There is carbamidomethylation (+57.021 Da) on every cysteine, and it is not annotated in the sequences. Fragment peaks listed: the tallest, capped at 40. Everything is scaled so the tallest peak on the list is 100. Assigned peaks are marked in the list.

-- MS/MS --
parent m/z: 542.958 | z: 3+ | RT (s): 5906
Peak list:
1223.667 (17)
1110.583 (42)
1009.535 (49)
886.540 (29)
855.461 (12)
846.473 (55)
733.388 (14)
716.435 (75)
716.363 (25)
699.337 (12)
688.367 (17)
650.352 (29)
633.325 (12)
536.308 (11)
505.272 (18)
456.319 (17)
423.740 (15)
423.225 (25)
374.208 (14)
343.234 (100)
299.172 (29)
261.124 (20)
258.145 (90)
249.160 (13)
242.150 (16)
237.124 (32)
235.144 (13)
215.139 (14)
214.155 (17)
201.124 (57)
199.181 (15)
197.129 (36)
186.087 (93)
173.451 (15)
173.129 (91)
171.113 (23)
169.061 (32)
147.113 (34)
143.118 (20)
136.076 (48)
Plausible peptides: unknown
Precursor neutral mass: 1625.852 Da

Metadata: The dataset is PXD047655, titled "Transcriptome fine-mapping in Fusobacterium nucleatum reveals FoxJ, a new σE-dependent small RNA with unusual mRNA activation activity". Derived from Fusobacterium nucleatum subsp. nucleatum ATCC 23726. The digestion used trypsin. MS instrument: Orbitrap Fusion | fragmentation: HCD.